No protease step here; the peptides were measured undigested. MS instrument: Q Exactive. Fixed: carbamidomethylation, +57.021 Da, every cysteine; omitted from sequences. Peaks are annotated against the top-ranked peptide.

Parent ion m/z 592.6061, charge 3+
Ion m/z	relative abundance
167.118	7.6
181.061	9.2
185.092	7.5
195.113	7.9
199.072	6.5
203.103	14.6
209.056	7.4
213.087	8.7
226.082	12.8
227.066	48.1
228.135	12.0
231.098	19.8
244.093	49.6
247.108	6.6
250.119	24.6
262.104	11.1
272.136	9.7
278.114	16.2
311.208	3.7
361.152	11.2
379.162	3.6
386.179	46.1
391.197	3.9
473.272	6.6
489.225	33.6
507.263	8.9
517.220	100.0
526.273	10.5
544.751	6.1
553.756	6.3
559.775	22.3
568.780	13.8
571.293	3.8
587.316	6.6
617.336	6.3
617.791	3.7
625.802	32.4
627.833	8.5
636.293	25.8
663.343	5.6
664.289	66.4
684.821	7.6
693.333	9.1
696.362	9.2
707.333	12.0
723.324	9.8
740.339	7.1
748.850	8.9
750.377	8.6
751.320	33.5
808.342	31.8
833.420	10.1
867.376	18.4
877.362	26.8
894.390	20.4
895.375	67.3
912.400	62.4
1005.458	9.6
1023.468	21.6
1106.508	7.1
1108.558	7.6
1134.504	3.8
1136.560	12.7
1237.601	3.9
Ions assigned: y2 +EN 262.104 | b2 +RD 272.136 | b3 +N 386.179 | b4 +M 517.220 | b5 +F 664.289 | b6 +S 751.320 | b7 +G 808.342 | b8 +S 895.375 | b9 +K 1023.468 | b10 +I 1136.560 | b10++ 568.780 | b11++ +N 625.802 | b12++ +Y 707.333 | y2-H2O 244.093 | b8-H2O 877.362 | b9-H2O 1005.458 | b10-H2O++ 559.775 | b13-H2O++ 748.850 | a4 489.225 | a5 636.293 | a6 723.324 | a8 867.376 | a10 1108.558 | int(TE-CO) 203.103 | int(TE-H2O) 213.087 | int(IN) 228.135 | int(TE) 231.098 | int(NY-CO) 250.119 | int(NY) 278.114 | int(NYT-H2O) 361.152 | int(NYT) 379.162 | int(INY) 391.197
Proposed sequence: RDNMFSGSKINYTEN, probability 99%
PTMs: none
Elemental formula: C74H114N22O27S
Theoretical neutral mass: 1774.7944 Da
Precursor mass error: +1.1 ppm
Intensity explained: 70%
Source protein: Glucose-6-phosphate isomerase (Gpi, P06745)
Protein positions: 81-95
Protein's organism: Mus musculus
Stretches of unproven order: R1-D2, E14-N15